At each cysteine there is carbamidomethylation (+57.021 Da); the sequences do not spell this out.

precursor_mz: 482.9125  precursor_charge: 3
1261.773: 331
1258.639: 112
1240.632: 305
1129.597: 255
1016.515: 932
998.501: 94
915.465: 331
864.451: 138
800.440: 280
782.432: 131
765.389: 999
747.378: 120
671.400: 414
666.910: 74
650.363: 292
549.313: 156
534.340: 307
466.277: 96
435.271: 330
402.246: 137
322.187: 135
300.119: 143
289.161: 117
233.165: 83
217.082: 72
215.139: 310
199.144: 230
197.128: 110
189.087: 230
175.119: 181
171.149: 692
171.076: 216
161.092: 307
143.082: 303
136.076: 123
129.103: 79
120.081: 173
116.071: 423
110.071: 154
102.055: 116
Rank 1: STEITDEHVIFR (confident, 99%)
PTMs: none
Elemental formula: C63H99N17O22
Monoisotopic mass: 1445.7151 Da
Precursor mass error: +0.4 ppm
Explained intensity: 56%
Cleavages seen: 10 of 11
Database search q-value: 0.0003
Protein: ZP domain-containing protein (NEMVEDRAFT_v1g245496, A7SIJ9)
Protein positions: 78-89
Organism: Nematostella vectensis
Neutral mass: 1445.716 Da
Residues the ladder does not order: S1-T2
Peak assignments: 1016.515 y8, 671.400 y5, 915.465 y7, 435.271 y3, 215.139 internal-IT, 534.340 y4, 161.092 a2, 1240.632 y10-H2O, 800.440 y6, 1129.597 y9, 189.087 b2, 171.076 b2-H2O, 175.119 y1, 120.081 Imm-F, 110.071 Imm-H, 300.119 b3-H2O, 322.187 y2, 782.432 y6-H2O, 102.055 Imm-E, 1258.639 y10, 197.128 internal-IT-H2O, 998.501 y8-H2O, 217.082 internal-TD

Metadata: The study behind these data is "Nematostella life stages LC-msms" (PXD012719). Sample organism: Nematostella vectensis. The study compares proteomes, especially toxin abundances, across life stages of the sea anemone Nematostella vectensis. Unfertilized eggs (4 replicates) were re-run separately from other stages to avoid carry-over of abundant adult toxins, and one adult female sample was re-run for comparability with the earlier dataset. Peptides were produced with trypsin as the protease. For these measurements the instrument was Q Exactive. Where isotope peaks gave a fragment's charge, it was converted to its singly charged m/z.